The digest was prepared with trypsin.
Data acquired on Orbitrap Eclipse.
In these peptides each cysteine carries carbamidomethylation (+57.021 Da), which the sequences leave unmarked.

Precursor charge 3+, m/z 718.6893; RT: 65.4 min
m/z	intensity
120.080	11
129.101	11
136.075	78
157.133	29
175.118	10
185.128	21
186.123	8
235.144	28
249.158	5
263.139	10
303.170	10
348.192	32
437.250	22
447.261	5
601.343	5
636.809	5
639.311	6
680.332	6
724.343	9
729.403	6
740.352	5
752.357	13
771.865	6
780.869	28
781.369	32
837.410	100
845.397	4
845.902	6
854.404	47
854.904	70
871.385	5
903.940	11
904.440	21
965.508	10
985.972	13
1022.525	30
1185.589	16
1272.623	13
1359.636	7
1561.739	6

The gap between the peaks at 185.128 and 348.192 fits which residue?
With a residue mass of 163.063, tyrosine (Y) matches the gap of 163.064.

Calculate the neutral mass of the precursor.
2153.046 Da; that is (m/z − 1.00728) times 3.

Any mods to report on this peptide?
Nope.

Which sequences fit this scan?
ALYVFGGSSSYGKPTSDVYR
Confidence: confident

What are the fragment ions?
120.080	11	imm. F
129.101	11	?
136.075	78	imm. Y
157.133	29	a2
175.118	10	y1
185.128	21	b2
186.123	8	int(GK)
235.144	28	int(YV-CO)
249.158	5	?
263.139	10	int(YV)
303.170	10	?
348.192	32	b3
437.250	22	y3
447.261	5	b4
601.343	5	?
636.809	5	y11(2+)
639.311	6	y5
680.332	6	y12(2+)
724.343	9	?
729.403	6	?
740.352	5	y6
752.357	13	y14(2+)
771.865	6	y15-H2O(2+)
780.869	28	y15(2+)
781.369	32	y15(2+) iso1
837.410	100	y7
845.397	4	y16-H2O(2+)
845.902	6	y16-H2O(2+) iso1
854.404	47	y16(2+)
854.904	70	y16(2+) iso1
871.385	5	?
903.940	11	y17(2+)
904.440	21	y17(2+) iso1
965.508	10	y8
985.972	13	?
1022.525	30	y9
1185.589	16	y10
1272.623	13	y11
1359.636	7	?
1561.739	6	?